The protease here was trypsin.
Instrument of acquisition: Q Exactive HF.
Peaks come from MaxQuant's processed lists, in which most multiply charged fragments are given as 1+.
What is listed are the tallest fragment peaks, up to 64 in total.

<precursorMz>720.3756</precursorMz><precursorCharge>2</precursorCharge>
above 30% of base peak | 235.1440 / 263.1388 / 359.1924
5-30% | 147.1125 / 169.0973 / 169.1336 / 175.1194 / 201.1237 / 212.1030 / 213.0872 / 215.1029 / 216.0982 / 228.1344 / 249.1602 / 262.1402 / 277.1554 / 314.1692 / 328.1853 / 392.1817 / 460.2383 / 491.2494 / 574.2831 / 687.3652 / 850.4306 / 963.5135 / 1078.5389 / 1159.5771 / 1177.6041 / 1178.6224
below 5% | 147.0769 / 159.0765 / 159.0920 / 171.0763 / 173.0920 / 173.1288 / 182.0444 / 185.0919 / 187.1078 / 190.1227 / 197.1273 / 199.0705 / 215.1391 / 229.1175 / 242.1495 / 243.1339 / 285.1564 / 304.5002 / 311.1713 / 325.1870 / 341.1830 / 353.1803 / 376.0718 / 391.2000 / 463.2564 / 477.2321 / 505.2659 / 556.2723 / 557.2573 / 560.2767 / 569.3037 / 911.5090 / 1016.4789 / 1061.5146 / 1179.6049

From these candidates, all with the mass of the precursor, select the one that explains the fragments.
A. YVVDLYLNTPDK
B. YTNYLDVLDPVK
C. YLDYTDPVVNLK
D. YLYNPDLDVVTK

Answer A: YVVDLYLNTPDK. Series b and y, matched ions: 12 for A, 1 for B, 3 for C and 2 for D.

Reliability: very strong, 99%
Fragment annotation: {"147.1125": "y1 +K", "262.1402": "y2 +D", "359.1924": "y3 +P", "460.2383": "y4 +T", "574.2831": "y5 +N", "687.3652": "y6 +L", "850.4306": "y7 +Y", "963.5135": "y8 +L", "1078.5389": "y9 +D", "1177.6041": "y10 +V", "263.1388": "b2 +YV", "477.2321": "b4 +VD", "341.1830": "y3-H2O", "556.2723": "y5-H2O", "557.2573": "y5-NH3", "1061.5146": "y9-NH3", "235.1440": "a2", "185.0919": "int. PD-CO", "187.1078": "int. VD-CO", "201.1237": "int. DL-CO", "213.0872": "int. PD", "215.1029": "int. VD", "216.0982": "int. NT", "228.1344": "int. LN", "229.1175": "int. DL", "249.1602": "int. LY-CO", "277.1554": "int. LY", "314.1692": "int. VVD", "328.1853": "int. VDL", "391.2000": "int. YLN", "392.1817": "int. DLY", "491.2494": "int. VDLY", "505.2659": "int. DLYL"}